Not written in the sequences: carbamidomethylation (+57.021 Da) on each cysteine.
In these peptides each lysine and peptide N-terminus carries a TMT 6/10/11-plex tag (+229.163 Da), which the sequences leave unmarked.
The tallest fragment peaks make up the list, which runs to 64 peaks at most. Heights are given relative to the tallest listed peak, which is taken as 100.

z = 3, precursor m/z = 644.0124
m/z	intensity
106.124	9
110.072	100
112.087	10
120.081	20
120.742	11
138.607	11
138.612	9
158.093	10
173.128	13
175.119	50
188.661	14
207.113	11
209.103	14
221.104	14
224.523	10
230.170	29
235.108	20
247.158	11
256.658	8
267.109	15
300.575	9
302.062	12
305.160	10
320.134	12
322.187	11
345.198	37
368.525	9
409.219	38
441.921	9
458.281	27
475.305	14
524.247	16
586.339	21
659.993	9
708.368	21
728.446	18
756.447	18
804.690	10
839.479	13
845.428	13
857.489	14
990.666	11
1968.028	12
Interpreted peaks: 110.072 = Imm-H; 112.087 = Imm-R-NH3; 120.081 = Imm-F; 158.093 = y1-NH3; 175.119 = y1; 207.113 = int. SF-CO; 209.103 = int. HA; 230.170 = intact tag; 235.108 = int. SF; 267.109 = int. EH; 305.160 = y2-NH3; 322.187 = y2; 345.198 = b1; 409.219 = y3; 458.281 = b2; 524.247 = y4; 586.339 = b3; 708.368 = y6; 728.446 = a5; 756.447 = b5; 839.479 = b6-H2O; 845.428 = y7; 857.489 = b6
Best hit: DLQGLTVEHAIDSFR
Confidence: 0.99
Matched intensity: 71%
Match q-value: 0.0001
Protein: U4/U6.U5 tri-snRNP-associated protein 1 (SART1, O43290)
Location: 253-267
Order taken from the database: G4-L5, V7-E8, A10-I11

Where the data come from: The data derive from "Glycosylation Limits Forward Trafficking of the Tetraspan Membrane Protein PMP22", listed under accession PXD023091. The specimen is from Homo sapiens. The study asks how N-glycosylation and ER quality control factors limit plasma membrane trafficking of PMP22 and its Charcot-Marie-Tooth disease variants. Myc-tagged wild type, glycosylation-deficient N41Q and unstable L16P PMP22 were expressed in HEK293 cells and co-immunoprecipitated with anti-myc beads; interacting proteins were quantified by TMT 6-plex against mock (untagged) controls. Recorded for this sample: strain: HEK293; material: cell lysate; treatment: anti-myc co-immunoprecipitation (PMP22 bait); extract: anti-myc immunoprecipitate; method: TMT 6-plex, MudPIT LC-MS/MS. The proteins underwent trypsin digestion. Frag. method: HCD.